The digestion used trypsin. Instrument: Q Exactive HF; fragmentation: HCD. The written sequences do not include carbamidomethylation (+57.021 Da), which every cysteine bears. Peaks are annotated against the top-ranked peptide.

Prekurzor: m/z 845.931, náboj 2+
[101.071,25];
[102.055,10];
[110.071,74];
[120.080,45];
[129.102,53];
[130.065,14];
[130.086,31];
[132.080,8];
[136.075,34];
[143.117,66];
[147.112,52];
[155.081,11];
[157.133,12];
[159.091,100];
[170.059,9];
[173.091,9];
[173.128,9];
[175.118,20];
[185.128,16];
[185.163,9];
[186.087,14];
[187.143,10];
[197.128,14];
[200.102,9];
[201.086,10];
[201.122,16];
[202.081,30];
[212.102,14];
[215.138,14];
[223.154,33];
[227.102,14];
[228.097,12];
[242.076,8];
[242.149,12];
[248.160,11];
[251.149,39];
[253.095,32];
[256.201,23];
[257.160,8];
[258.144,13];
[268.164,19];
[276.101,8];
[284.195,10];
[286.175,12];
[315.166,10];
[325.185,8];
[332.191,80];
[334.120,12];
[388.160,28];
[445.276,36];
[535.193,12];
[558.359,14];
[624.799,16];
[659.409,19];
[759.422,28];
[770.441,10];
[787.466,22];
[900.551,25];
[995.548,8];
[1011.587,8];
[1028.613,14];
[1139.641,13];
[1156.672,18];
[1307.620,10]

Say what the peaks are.
147.112: y1, 332.191: y3, 445.276: y4, 558.359: y5, 659.409: y6, 787.466: y7, 900.551: y8, 1028.613: y9, 1156.672: y10, 202.081: b2, 388.160: b3, 535.193: b4, 129.102: y1-18, 130.086: y1-17, 257.160: y2-18, 258.144: y2-17, 315.166: y3-17, 770.441: y7-17, 1011.587: y9-17, 1139.641: y10-17, 284.195: int. LIG, 101.071: imm Q, 159.091: imm W

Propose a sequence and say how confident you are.
* SNWM(+15.99)QQIQTLIGQK (confidence 99%)

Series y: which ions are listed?
y1, y3, y4, y5, y6, y7, y8, y9 and y10.

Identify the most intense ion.
m/z 159.091 represents imm W, namely the immonium ion of tryptophan.

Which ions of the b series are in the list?
b2, b3 and b4.